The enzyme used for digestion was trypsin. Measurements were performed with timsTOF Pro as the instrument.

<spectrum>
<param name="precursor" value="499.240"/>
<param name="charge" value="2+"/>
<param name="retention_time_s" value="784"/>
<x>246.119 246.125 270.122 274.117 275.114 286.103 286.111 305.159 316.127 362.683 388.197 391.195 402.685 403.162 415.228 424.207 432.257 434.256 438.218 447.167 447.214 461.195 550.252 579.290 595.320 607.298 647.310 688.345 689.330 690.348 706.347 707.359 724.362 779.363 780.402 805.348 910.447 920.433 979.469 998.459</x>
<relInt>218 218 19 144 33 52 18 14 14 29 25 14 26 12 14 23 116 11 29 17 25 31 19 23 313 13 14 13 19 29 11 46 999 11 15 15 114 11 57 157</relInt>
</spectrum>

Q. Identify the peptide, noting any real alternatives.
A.
1. SWEYKER | very high, 99%

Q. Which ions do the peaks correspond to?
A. a2 at 246.125, b2 at 274.117, int. WE at 316.127, y5^2+ at 362.683, b3 at 403.162, y3-NH3 at 415.228, y3 at 432.257, y6-NH3^2+ at 447.214, int. EYKE at 550.252, y4 at 595.320, y5-H2O at 706.347, y5 at 724.362, b6-H2O at 805.348, y6 at 910.447

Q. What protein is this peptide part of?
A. Acetyl-coenzyme A carboxylase carboxyl transferase subunit alpha (accA, A5FNY7), residues 236 to 242.